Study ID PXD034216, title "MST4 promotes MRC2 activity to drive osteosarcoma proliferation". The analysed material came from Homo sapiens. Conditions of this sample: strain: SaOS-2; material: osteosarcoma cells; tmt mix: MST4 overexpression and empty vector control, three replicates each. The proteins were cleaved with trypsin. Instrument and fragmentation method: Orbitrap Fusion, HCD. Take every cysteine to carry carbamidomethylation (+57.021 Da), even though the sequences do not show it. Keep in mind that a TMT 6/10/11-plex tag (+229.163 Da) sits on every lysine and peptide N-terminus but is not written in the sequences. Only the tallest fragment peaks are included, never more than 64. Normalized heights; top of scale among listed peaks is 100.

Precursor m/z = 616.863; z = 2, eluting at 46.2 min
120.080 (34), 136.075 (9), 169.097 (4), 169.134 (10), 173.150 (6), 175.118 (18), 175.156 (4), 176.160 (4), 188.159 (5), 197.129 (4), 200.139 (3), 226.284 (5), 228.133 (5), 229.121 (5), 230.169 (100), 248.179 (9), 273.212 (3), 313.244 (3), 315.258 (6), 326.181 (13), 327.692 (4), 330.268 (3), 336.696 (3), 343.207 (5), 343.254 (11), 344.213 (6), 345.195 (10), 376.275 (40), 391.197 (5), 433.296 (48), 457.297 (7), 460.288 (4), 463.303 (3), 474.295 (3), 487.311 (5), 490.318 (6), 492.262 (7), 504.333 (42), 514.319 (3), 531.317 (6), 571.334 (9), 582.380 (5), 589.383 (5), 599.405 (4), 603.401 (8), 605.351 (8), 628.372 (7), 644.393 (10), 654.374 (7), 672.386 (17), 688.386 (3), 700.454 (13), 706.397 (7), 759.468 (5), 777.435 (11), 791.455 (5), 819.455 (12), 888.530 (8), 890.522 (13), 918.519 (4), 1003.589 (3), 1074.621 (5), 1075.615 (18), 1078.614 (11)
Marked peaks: y1 +R = 175.12, y3 +PA = 343.21, y6 +TAL = 628.37, y8 +FI = 888.53, b1 +D = 345.20, b2 +F = 492.26, b3 +I = 605.35, b4 +T = 706.40, b5 +A = 777.44, b6 +L = 890.52, y3-NH3 = 326.18, b4-H2O = 688.39, immonium F = 120.08, tag ion = 230.17
Top candidate: DFITALPAR [99%]
Mods: only the fixed ones | Elemental formula: C54[13C]4H94N13[15N]O15 | Matched intensity: 36% | Protein match: F-box/WD repeat-containing protein 1A (BTRC, Q9Y297) | Organism: Homo sapiens